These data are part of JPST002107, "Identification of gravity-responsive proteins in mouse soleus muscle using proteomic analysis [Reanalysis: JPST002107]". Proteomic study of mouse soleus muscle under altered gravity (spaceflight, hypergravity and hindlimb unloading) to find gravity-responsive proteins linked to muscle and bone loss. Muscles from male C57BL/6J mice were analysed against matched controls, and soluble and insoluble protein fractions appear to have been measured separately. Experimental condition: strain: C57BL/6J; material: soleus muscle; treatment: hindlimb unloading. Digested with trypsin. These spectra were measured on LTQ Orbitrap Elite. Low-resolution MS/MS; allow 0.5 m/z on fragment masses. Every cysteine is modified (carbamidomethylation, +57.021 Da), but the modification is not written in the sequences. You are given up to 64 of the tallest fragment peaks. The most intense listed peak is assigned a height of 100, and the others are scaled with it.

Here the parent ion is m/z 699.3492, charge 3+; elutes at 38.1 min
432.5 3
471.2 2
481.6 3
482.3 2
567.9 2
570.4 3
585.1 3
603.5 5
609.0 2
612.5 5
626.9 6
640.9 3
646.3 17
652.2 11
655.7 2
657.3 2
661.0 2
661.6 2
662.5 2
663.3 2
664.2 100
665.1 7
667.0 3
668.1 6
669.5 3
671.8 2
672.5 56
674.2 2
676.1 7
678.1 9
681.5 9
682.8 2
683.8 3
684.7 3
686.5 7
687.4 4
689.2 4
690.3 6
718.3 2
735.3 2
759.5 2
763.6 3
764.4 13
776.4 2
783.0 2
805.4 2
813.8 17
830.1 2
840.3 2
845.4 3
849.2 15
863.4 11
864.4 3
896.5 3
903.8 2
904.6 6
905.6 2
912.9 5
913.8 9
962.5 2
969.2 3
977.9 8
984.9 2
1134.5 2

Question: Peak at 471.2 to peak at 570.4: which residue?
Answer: Gap: 99.2 | Match: valine (V) | Residue mass: 99.1

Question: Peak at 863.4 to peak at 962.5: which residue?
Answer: Gap 99.1: valine (V), residue mass 99.1.

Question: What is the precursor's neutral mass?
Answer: A neutral mass of 2095.026 Da follows from (m/z − 1.00728) × 3.

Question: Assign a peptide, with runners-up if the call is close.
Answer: AAEQAVFKCEVSDEKVTGK, 99%

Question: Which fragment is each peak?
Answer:
m/z 471.2: b5
m/z 567.9: b10^2
m/z 570.4: b6
m/z 646.3: y17-H2O^3
m/z 652.2: y17^3 or b12-H2O^2
m/z 661.0: b12^2
m/z 681.5: y12-H2O^2
m/z 783.0: b14^2
m/z 813.8: y14^2
m/z 849.2: y15^2
m/z 863.4: y8
m/z 864.4: y8 13C
m/z 896.5: b16^2
m/z 912.9: y16^2
m/z 962.5: y9
m/z 977.9: y17^2
m/z 1134.5: b10

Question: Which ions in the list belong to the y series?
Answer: y8, y9, y14, y15, y16 and y17.

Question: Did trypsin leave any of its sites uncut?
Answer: 2: after K8 and K15.